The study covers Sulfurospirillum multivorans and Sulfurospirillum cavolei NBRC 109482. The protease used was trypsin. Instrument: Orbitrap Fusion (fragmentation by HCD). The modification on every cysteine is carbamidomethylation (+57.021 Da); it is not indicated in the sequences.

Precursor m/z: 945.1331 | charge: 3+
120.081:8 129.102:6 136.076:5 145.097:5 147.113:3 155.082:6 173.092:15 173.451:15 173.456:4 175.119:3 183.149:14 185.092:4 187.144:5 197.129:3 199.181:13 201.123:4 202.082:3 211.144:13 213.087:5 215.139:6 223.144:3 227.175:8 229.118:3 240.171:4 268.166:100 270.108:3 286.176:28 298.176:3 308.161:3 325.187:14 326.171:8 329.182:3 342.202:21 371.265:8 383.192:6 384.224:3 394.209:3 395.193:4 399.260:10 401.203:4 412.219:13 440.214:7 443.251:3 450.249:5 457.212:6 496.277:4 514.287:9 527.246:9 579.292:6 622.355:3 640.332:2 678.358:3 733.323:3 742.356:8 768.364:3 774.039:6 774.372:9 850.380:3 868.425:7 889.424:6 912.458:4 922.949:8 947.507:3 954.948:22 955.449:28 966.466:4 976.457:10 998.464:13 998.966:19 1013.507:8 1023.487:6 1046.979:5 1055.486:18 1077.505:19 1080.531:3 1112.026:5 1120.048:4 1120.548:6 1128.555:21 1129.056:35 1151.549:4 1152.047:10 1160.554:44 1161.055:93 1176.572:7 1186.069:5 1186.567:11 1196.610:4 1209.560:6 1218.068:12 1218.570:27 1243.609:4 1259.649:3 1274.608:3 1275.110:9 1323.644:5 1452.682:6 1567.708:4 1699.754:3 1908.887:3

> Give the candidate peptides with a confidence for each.
ATIIDPLNSPLMDEFVTSFYEM[+15.9949]RK
Certainty: confident
Other possibilities: none in contention

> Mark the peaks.
imm F = 120.08; y1-H2O = 129.10; imm Y = 136.08; a2 = 145.10; y1 = 147.11; b2-H2O = 155.08; b2 = 173.09; internal PL-CO = 183.15; internal SP = 185.09; internal TI-CO = 187.14; internal TI-H2O = 197.13; internal II-CO = 199.18; internal VT = 201.12; internal NS = 202.08; internal PL = 211.14; internal DP = 213.09; internal TI = 215.14; internal II = 227.18; internal ID = 229.12; b3-H2O = 268.17; b3 = 286.18; internal SPL = 298.18; internal PLN = 325.19; internal IDP = 326.17; internal IID = 342.20; a4 = 371.27; b4 = 399.26; internal PLNS = 412.22; internal DPLN = 440.21; internal TIID = 443.25; y3 = 450.25; internal PLMD = 457.21; b5-H2O = 496.28; b5 = 514.29; y4 = 579.29; internal PLNSPL = 622.36; y5-CH4SO = 678.36; internal PLMDEF = 733.32; y5 = 742.36; y6 = 889.42; y7-CH4SO = 912.46; y15-CH4SO²⁺ = 922.95; y15²⁺ = 954.95; y15²⁺ 13C = 955.45; y16-CH4SO²⁺ = 966.47; y7 = 976.46; y16²⁺ = 998.46; y16²⁺ 13C = 998.97; y8-CH4SO = 1013.51; y17-CH4SO²⁺ = 1023.49; y17-NH3²⁺ = 1046.98; y17²⁺ = 1055.49; y8 = 1077.51; y18²⁺ = 1112.03; y19-CH4SO²⁺ = 1128.56; y19-CH4SO²⁺ 13C = 1129.06; y19-H2O²⁺ = 1151.55; y19-NH3²⁺ = 1152.05; y19²⁺ = 1160.55; y19²⁺ 13C = 1161.06; y9 = 1176.57; y20-CH4SO²⁺ = 1186.07; y20-CH4SO²⁺ 13C = 1186.57; y20-NH3²⁺ = 1209.56; y20²⁺ = 1218.07; y20²⁺ 13C = 1218.57; y10-CH4SO = 1259.65; y21²⁺ = 1274.61; y10 = 1323.64; y11 = 1452.68; y12 = 1567.71; y15 = 1908.89

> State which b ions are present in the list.
b2, b3, b4 and b5.

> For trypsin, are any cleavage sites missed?
After R23; 1 in total.